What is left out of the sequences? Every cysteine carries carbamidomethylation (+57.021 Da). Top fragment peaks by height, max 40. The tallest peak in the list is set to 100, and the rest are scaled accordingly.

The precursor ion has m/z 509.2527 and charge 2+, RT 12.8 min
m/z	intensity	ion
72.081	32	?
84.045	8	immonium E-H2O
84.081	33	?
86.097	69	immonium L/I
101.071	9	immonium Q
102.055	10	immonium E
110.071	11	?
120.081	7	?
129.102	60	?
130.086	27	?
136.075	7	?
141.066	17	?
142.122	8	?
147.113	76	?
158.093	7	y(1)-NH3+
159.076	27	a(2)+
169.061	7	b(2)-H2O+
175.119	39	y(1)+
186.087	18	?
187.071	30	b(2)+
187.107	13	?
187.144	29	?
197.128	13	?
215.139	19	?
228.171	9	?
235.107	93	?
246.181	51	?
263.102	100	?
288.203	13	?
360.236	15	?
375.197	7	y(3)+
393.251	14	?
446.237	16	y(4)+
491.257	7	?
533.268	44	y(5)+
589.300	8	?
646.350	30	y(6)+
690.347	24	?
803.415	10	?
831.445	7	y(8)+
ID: GEGQLSAAER
ID confidence: 99%
Calculated mass: 1016.4887 Da; Mass error: +2.1 ppm; Cleavages seen: 6 of 9; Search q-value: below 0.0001

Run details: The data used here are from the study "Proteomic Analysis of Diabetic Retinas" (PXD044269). In terms of species, the sample is from Mus musculus. Conditions of this sample: strain: C57BL/6J; material: retina; extract: global proteome (no glycan enrichment). The proteins underwent trypsin digestion. Mass spectrometer LTQ Orbitrap Velos, fragmentation HCD.